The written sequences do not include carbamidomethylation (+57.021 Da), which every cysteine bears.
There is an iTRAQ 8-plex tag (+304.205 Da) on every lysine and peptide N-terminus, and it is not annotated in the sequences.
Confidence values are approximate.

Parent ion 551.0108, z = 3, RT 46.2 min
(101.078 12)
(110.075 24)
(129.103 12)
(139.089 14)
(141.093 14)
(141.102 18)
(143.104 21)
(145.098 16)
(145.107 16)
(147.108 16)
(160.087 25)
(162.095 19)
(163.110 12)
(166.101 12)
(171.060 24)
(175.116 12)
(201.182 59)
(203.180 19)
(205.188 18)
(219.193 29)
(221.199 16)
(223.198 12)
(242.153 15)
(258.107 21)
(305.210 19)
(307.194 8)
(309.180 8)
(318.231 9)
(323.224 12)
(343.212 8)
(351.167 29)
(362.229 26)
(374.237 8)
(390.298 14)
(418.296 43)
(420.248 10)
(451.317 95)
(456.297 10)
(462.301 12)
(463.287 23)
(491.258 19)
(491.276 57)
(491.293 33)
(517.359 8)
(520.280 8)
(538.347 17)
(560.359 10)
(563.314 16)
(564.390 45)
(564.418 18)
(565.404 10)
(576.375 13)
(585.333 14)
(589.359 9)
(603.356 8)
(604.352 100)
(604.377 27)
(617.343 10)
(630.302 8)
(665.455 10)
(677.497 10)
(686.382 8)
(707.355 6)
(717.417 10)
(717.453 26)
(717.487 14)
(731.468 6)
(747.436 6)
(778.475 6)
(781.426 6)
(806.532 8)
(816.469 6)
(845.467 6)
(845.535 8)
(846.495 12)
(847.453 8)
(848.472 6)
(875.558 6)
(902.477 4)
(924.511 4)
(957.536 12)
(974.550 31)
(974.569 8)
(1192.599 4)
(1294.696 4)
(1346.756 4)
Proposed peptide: GELIQELIK - confident
PTMs: only the fixed ones | Elemental formula: C61[13C]14H131N17[15N]2O21 | Theoretical neutral mass: 1650.0177 Da | Explained intensity: 28% | Bond coverage: 7 of 8 | Protein: Phosphatidate phosphatase LPIN3 (Lpin3, Q99PI4) | Organism: Mus musculus | Precursor neutral mass: 1650.011 Da
Labelled peaks: 451.317 [y1], 677.497 [y3], 806.532 [y4], 362.229 [b1], 491.276 [b2], 604.352 [b3], 717.453 [b4], 974.550 [b6], 957.536 [b6-NH3], 463.287 [a2], 576.375 [a3]

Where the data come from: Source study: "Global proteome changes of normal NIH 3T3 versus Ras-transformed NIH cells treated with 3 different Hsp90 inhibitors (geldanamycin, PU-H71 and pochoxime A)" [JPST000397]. In terms of species, the sample is from Mus musculus. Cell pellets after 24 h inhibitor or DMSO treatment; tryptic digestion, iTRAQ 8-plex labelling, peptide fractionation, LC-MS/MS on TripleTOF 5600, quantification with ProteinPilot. Experimental condition: material: cultured fibroblast cells; time: 24 h treatment; medium: DMEM with 10% fetal bovine serum; mixed in run: normal NIH-3T3 and Ras-transformed NIH-3T3 cells treated with vehicle (DMSO), geldanamycin, PU-H71 or pochoxime A. Peptides were produced with trypsin as the protease. What were the spectra measured on? TripleTOF 5600.